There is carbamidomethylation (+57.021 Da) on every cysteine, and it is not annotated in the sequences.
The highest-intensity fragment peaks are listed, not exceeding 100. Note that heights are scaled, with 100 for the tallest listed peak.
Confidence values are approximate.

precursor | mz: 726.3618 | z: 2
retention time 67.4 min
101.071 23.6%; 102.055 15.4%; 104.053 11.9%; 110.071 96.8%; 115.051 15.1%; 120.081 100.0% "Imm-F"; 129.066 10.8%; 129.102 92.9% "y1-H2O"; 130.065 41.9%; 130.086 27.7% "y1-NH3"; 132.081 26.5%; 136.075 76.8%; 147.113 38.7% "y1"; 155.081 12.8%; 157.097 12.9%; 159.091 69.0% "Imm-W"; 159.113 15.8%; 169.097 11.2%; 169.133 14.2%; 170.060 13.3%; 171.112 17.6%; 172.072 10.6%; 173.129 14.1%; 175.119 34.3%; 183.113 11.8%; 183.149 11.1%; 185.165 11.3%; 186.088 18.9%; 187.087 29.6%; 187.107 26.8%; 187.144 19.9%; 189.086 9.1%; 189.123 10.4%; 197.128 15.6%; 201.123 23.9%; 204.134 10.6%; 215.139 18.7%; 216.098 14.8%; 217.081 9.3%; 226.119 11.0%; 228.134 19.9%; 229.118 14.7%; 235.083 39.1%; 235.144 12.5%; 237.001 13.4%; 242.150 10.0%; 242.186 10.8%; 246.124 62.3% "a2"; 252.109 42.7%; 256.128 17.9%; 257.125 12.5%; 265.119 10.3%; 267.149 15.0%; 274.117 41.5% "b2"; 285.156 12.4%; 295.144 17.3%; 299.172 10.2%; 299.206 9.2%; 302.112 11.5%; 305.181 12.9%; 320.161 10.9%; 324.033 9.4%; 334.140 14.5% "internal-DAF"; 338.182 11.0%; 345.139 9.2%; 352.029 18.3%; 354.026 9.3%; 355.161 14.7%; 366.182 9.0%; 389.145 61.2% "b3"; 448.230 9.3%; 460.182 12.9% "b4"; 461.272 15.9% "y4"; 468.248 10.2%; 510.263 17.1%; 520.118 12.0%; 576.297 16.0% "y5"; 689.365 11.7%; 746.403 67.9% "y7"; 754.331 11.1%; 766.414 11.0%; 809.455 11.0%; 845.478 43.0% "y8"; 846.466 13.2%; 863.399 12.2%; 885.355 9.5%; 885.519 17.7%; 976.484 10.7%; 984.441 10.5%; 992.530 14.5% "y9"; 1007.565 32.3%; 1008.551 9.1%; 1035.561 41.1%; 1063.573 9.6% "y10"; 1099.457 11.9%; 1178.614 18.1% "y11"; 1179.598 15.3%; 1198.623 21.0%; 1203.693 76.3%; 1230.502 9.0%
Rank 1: SWDAFVGLDNTVK
Match probability: 0.99
Modifications: none
Chemical formula: C66H98N16O21
Calculated mass: 1450.7092 Da
Bonds covered: 8 of 12
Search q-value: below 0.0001
Neutral mass: 1450.709 Da
Residues the ladder does not order: S1-W2, G7-L8, N10-V12

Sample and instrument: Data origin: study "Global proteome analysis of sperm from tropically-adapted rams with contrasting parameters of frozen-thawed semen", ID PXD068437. Sample species: Ovis aries. Conditions of this sample: strain: hair sheep. The protease here was trypsin. Acquired on Q Exactive Plus.